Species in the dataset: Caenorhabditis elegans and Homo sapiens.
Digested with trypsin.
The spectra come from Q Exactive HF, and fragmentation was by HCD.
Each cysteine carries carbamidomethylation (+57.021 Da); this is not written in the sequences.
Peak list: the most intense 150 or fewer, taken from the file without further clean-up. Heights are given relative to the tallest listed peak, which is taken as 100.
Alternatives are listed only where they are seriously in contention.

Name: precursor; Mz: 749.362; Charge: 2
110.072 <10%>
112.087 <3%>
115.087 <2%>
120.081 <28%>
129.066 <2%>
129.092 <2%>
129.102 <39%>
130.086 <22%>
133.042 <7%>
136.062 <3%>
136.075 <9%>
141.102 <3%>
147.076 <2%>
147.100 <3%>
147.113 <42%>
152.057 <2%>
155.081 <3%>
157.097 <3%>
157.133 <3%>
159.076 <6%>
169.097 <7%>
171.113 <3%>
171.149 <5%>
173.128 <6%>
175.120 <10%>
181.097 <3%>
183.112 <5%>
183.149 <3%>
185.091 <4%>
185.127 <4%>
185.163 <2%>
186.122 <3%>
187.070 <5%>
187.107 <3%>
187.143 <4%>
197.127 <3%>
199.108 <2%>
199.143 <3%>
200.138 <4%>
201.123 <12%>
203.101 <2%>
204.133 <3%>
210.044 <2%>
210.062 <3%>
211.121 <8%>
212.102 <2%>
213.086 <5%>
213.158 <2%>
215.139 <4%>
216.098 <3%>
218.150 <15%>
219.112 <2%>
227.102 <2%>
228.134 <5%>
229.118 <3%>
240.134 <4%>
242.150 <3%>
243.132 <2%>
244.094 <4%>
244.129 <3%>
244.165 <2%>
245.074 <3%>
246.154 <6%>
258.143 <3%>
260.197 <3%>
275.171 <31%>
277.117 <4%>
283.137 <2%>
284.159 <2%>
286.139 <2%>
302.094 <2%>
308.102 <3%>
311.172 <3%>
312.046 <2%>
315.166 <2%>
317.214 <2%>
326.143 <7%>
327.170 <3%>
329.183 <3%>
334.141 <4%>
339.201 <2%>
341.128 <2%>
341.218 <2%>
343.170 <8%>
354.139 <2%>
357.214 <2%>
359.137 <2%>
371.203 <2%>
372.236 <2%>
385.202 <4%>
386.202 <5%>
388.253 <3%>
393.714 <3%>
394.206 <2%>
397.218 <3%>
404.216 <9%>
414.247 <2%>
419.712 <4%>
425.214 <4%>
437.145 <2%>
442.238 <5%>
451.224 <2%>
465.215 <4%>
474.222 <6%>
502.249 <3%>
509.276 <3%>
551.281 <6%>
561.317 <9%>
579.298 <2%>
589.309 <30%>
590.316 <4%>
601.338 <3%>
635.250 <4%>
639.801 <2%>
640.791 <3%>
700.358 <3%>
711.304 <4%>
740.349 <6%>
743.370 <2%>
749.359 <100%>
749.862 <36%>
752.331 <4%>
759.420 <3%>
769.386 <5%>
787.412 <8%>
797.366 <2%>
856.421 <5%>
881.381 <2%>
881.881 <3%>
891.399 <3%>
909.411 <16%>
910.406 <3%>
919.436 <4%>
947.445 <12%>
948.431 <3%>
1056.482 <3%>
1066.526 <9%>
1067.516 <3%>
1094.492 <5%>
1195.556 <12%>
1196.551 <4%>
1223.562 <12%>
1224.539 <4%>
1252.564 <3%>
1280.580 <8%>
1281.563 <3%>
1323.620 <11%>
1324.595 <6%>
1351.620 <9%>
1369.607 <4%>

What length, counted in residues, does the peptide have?
The peptide has 13 residues.

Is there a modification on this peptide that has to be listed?
None.

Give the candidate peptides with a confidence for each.
ARDVFPTCFEGAK
Confidence: very strong, 99%

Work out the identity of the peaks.
112.09 -> imm(R-NH3); 120.08 -> imm(F); 129.07 -> GA internal; 129.10 -> y1-H2O; 130.09 -> y1-NH3; 133.04 -> imm(C(cam)); 147.11 -> y1; 159.08 -> EG-CO internal; 171.11 -> PT-CO internal; 181.10 -> PT-H2O internal; 187.07 -> EG internal; 199.11 -> PT internal; 200.14 -> y2-H2O; 201.12 -> y2-NH3; 211.12 -> b2-NH3; 218.15 -> y2; 258.14 -> y3-NH3; 275.17 -> y3; 277.12 -> FE internal; 326.14 -> b3-NH3; 334.14 -> FEG internal; 341.13 -> PTC-H2O internal; 343.17 -> b3; 359.14 -> PTC internal; 371.20 -> RDV internal; 385.20 -> b7-H2O 2+; 386.20 -> y4-H2O; 394.21 -> b7 2+; 404.22 -> y4; 414.25 -> a4; 425.21 -> b4-NH3; 437.15 -> CFE internal; 442.24 -> b4; 465.22 -> b8-H2O 2+; 474.22 -> b8 2+; 551.28 -> y5; 561.32 -> a5; 589.31 -> b5; 590.32 -> b5 iso1; 635.25 -> PTCFE internal; 640.79 -> b11 2+; 711.30 -> y6; 740.35 -> p-H2O 2+; 749.36 -> p 2+; 749.86 -> p 2+ iso1; 759.42 -> a7; 769.39 -> b7-H2O; 787.41 -> b7; 891.40 -> y8-H2O; 909.41 -> y8; 947.45 -> b8; 1056.48 -> y9; 1094.49 -> b9; 1195.56 -> a10; 1196.55 -> a10 iso1; 1223.56 -> b10; 1252.56 -> y11-H2O; 1280.58 -> b11; 1323.62 -> a12; 1351.62 -> b12